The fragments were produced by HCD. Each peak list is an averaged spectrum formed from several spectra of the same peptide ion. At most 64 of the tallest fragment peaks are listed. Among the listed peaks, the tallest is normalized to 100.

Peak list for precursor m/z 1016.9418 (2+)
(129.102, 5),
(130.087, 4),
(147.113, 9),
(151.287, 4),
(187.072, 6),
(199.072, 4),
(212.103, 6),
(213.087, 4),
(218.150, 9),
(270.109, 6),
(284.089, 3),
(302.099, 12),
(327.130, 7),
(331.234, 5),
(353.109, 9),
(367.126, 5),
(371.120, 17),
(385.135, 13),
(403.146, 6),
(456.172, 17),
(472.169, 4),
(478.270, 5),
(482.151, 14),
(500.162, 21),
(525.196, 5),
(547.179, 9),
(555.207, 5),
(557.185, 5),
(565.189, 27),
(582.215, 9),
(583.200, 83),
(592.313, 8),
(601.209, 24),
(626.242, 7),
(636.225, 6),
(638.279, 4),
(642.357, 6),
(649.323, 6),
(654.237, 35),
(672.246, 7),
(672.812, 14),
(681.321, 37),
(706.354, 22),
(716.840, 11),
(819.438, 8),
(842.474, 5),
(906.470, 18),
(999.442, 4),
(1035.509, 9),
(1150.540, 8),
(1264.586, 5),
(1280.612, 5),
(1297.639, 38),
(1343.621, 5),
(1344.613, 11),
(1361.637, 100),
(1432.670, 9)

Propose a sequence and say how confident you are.
Q[-17.0265]SN[+0.9840]GETAPNDESINNM[+15.9949]LAK - 99%

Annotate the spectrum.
{"y12": 1361.637, "b6-H2O": 583.200, "y12-CH4SO": 1297.639, "y12++": 681.321, "b7-H2O": 654.237, "b6": 601.209, "y6": 706.354, "b5": 500.162, "y8": 906.470, "b4": 371.120, "internal-PNDE": 456.172, "b5-H2O": 482.151, "y12-NH3++": 672.812, "internal-N[+0.9840]GE": 302.099, "y13++": 716.840, "y12-NH3": 1344.613, "y13": 1432.670, "y2": 218.150, "y1": 147.113, "y9": 1035.509, "b4-H2O": 353.109, "y10": 1150.540, "y5": 592.313, "y7": 819.438, "internal-PND": 327.130, "b7": 672.246, "internal-N[+0.9840]GET": 403.146, "internal-PN": 212.103, "y12-CH4SO++": 649.323, "y6-CH4SO": 642.357, "internal-GE": 187.072, "y8-CH4SO": 842.474, "y11": 1264.586, "y3": 331.234, "y1-H2O": 129.102, "y12-H2O": 1343.621, "y4": 478.270, "y1-NH3": 130.087, "a5": 472.169, "b2": 199.072, "internal-N[+0.9840]GE-H2O": 284.089}

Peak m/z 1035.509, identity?
The peak at m/z 1035.509 is the ion y9, which here means the last 9 residues (ESINNMLAK), charge 1+.

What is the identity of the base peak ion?
That peak, m/z 1361.637, is y12: the last 12 residues (PNDESINNMLAK), charge 1+.

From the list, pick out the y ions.
y1, y2, y3, y4, y5, y6, y7, y8, y9, y10, y11, y12 and y13.